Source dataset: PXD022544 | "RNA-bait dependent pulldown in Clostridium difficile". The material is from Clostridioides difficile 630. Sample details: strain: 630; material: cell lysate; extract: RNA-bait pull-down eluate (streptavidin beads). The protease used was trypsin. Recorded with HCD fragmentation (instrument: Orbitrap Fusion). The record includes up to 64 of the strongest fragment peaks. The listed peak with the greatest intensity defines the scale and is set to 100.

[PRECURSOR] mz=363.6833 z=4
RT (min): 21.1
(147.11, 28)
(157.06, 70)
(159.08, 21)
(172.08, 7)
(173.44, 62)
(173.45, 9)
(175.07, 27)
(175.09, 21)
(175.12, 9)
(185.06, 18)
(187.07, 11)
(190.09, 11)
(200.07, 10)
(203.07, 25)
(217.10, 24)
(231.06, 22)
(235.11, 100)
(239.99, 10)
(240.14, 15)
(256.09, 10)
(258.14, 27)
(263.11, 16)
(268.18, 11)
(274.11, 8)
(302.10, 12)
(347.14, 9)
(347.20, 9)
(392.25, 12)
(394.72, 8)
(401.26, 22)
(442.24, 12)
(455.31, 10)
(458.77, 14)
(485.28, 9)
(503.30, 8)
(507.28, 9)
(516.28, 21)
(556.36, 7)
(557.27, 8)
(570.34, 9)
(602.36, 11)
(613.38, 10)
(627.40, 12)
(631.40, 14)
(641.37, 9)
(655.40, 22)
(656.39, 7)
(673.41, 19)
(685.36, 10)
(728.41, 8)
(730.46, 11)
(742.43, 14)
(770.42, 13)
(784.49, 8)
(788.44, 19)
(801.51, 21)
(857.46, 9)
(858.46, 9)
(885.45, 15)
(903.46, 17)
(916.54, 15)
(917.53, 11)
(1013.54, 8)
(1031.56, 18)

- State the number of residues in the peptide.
  The peptide is 13 residues long.

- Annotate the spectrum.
  147.11: y1+, 347.20: y3+, 631.40: y5+, 730.46: y6+, 801.51: y7+, 401.26: y7++, 916.54: y8+, 458.77: y8++, 1031.56: y9+, 516.28: y9++, 159.08: b2+, 274.11: b3+, 258.14: y2-H2O+, 613.38: y5-H2O+, 784.49: y7-NH3+, 392.25: y7-H2O++, 1013.54: y9-H2O+, 507.28: y9-H2O++, 256.09: b3-H2O+, 302.10: DDA internal, 442.24: DAVR internal, 455.31: AVRK internal, 485.28: RKAE internal

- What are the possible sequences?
  - ASDFDDAVRKAEK	0.99

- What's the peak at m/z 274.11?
  m/z 274.11 corresponds to b3+, i.e. the first 3 residues (ASD), charge 1+.

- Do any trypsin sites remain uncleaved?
  Yes, 2: after R9 and K10.

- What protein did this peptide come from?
  Aldehyde-alcohol dehydrogenase (adhE1, Q184F6), residues 349 to 361.